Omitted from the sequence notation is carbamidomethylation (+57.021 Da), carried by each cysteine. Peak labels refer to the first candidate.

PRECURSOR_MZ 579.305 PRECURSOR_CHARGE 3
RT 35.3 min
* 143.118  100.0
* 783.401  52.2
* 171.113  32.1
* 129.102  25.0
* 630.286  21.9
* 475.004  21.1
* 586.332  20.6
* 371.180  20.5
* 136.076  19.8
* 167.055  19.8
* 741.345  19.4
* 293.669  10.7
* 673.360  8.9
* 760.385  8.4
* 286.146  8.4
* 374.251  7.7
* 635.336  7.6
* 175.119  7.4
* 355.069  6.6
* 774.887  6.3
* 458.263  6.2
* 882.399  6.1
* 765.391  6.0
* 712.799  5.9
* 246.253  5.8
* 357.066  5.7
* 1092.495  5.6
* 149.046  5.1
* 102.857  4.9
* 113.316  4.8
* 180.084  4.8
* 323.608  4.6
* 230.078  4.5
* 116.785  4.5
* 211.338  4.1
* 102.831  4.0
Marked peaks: 175.119 = y1 +R; 374.251 = y3 +AK; 586.332 = y5 +PD; 293.669 = y5^2+; 673.360 = y6 +S; 783.401 = y14^2+; 171.113 = b2 +AV; 774.887 = y14-NH3^2+; 143.118 = a2; 458.263 = internal SEKL; 136.076 = imm(Y)
Proposed sequence: AVSEKLGQYSSPDAKR, 90%
Modified residues: none
Chemical formula: C74H122N22O26
Monoisotopic mass: 1734.8901 Da
Explained intensity: 54%
Bond coverage: 5 of 15
Residues the ladder does not order: A1-V2, S3-S10, P12-D13, A14-K15

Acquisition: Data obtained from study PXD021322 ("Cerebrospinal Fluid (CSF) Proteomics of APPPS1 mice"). The specimen is from Mus musculus. Cleavage enzyme: trypsin. Spectra were recorded on Q Exactive using HCD fragmentation.